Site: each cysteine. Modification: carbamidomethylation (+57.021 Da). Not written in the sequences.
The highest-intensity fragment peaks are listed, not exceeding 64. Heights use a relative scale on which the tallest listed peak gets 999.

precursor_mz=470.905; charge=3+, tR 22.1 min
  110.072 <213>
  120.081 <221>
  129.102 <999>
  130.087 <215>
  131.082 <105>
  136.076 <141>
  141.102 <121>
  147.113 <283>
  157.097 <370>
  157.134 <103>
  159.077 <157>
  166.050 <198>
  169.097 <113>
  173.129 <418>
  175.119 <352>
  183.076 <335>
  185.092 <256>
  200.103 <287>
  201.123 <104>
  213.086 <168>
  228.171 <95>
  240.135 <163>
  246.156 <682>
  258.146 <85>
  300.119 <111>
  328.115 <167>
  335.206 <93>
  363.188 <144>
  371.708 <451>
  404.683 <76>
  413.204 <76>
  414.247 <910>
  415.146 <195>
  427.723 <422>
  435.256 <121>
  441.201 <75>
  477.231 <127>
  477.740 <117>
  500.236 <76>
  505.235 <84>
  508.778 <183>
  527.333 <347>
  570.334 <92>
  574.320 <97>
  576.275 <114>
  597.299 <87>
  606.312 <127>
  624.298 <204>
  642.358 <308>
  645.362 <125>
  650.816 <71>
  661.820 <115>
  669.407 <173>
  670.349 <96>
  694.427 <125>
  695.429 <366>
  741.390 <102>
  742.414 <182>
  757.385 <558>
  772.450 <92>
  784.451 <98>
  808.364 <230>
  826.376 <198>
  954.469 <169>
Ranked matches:
1. AQGTVKW(ox)FNSEK	75%
Precursor neutral mass: 1409.693 Da
Ions assigned:
immonium F	120.081
y1-H2O	129.102
y1-NH3	130.087
y1	147.113
b2-NH3	183.076
b2	200.103
y2-H2O	258.146
y3	363.188
y6-H2O^2+	404.683
y4	477.231
y7^2+	477.740
y10-H2O^2+	597.299
y10^2+	606.312
y5	624.298
y11-NH3^2+	661.820
y6-H2O	808.364
y6	826.376
y7	954.469

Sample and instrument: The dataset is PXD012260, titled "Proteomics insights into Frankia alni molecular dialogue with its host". Material from Frankia alni ACN14a was analysed. The sample: strain: ACN14a. Protease used: trypsin. Measured on Q Exactive.